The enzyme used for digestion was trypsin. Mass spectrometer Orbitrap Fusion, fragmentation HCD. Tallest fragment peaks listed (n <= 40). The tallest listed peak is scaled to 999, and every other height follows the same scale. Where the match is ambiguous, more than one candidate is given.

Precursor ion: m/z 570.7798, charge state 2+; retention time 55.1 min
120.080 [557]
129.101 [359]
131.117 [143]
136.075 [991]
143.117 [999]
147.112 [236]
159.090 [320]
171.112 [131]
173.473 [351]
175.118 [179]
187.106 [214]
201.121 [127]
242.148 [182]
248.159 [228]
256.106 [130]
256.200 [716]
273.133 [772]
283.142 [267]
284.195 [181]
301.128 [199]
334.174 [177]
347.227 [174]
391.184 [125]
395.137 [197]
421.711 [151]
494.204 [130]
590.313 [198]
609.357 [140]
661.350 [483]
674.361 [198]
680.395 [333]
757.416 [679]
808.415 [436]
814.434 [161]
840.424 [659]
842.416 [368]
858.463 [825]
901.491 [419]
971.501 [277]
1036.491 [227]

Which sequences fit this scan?
NWC(+57.02)AYVVTK, firm, 99%

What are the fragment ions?
129.101 → y1-18
136.075 → Imm-Y
147.112 → y1
159.090 → Imm-W
248.159 → y2
273.133 → a2
301.128 → b2
334.174 → internal-AYV
347.227 → y3
395.137 → internal-C(+57.02)AY
494.204 → internal-C(+57.02)AYV
609.357 → y5
680.395 → y6
840.424 → y7

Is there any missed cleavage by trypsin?
Missed cleavages: none.

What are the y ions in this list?
y1, y2, y3, y5, y6 and y7.

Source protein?
EMILIN-1 (H4Q32_010834, A0ABQ8LU59), residues 8 to 16 (not unique: other genes encoding it, 2).

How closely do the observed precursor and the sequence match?
Referenced to the computed m/z of 570.7790, the error is +1.5 ppm.